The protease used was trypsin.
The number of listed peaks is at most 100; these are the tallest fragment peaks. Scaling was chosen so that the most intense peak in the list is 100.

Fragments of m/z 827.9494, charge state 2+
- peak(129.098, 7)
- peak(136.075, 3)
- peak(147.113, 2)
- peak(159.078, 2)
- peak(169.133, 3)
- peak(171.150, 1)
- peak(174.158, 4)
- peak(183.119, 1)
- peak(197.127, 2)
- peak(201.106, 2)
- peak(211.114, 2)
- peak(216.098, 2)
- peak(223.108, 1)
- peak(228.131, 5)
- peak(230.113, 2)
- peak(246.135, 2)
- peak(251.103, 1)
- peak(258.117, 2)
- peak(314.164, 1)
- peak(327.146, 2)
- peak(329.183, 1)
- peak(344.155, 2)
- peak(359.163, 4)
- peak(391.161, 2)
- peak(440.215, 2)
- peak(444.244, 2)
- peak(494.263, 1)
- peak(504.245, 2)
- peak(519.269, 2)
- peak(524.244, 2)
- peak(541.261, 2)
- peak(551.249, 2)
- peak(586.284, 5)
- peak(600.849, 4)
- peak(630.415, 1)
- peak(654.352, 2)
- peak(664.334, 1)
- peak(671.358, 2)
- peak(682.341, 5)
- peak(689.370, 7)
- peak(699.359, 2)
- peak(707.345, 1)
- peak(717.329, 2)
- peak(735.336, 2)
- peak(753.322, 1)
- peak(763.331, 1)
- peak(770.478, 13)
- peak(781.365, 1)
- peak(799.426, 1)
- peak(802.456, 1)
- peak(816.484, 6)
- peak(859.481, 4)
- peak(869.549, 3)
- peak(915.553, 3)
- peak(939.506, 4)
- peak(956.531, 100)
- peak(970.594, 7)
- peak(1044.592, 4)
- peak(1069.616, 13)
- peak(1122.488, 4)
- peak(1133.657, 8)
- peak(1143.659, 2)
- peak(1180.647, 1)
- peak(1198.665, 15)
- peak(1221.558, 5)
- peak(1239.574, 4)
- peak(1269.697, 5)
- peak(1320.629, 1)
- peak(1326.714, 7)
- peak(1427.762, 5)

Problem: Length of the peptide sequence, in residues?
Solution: It has 16 residues.

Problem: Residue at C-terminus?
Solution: R (arginine).

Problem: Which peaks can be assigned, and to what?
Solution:
y4: 519.269
y6: 689.370
y7: 802.456
y8: 859.481
y9: 956.531
y10: 1069.616
y11: 1198.665
y12: 1269.697
y13: 1326.714
y14: 1427.762
b2: 228.131
b3: 329.183
b6: 586.284
b7: 699.359
y6-H2O: 671.358
y9-NH3: 939.506
y11-H2O: 1180.647
b5-NH3: 440.215
b7-NH3: 682.341
int. TG: 159.078
int. NT: 216.098
int. TGA: 230.113
int. NTGA: 344.155

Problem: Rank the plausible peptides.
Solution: LNTGAEIPGIGLGTWR (prob. 0.99)

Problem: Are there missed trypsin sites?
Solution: It has none.

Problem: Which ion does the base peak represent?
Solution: At m/z 956.531: y9, corresponding to the last 9 residues (PGIGLGTWR), charge 1+.